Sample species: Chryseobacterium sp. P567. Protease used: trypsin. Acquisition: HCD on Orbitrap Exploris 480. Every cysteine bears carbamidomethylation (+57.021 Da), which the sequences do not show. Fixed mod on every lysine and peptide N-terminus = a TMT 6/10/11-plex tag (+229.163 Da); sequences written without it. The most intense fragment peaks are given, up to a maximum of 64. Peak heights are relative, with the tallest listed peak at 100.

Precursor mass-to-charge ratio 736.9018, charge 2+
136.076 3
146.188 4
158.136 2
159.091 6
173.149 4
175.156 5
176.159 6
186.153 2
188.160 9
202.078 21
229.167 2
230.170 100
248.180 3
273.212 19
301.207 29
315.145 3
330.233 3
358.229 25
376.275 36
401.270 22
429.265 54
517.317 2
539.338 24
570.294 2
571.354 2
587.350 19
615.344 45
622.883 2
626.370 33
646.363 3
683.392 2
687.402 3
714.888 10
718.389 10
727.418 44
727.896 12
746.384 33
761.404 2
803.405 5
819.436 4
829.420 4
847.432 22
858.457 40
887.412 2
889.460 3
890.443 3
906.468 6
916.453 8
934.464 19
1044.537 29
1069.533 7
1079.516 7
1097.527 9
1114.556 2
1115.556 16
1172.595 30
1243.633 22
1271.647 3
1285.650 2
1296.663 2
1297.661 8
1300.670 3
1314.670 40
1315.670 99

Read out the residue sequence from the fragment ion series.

The precursor is at m/z 736.9018, its charge is 2+, and its neutral mass is 1471.789 Da.

Series: y; read from: C-terminus; start: water plus a proton (19.018):
y1 376.275: +357.257 = K(+229.16)
y2 539.338: +163.063 = Y
y3 626.370: +87.032 = S
y4 727.418: +101.048 = T
y5 858.457: +131.039 = M
y6 1044.537: +186.080 = W
y 1172.595: +128.058 = a gap that could be Q, or A + G
Between the last y ion and the whole peptide (MH+): 300.20 = A with the terminal +229.16

The b-ion series, read from the N-terminus, with a start of 1.007 (one proton):
b1 301.207: +300.200 = A with the terminal +229.16
b2 358.229: +57.022 = G
b3 429.265: +71.036 = A
b4 615.344: +186.079 = W
b5 746.384: +131.040 = M
b6 847.432: +101.048 = T
b7 934.464: +87.032 = S
b8 1097.527: +163.063 = Y
MH+ - H2O - last b ion: 357.26 = K(+229.16)

AGAWMTSYK matches; calculated mass 1471.790 Da.

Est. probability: 0.99
Matched peaks: 136.076 = Y immonium | 159.091 = W immonium | 230.170 = tag ion | 273.212 = a1 | 301.207 = b1 | 315.145 = internal-GAW | 330.233 = a2 | 358.229 = b2 | 376.275 = y1 | 401.270 = a3 | 429.265 = b3 | 539.338 = y2 | 587.350 = a4 | 615.344 = b4 | 626.370 = y3 | 718.389 = a5 | 727.418 = y4 | 727.896 = parent-H2O++ | 746.384 = b5 | 819.436 = a6 | 829.420 = b6-H2O | 847.432 = b6 | 858.457 = y5 | 906.468 = a7 | 916.453 = b7-H2O | 934.464 = b7 | 1044.537 = y6 | 1069.533 = a8 | 1079.516 = b8-H2O | 1097.527 = b8 | 1172.595 = y8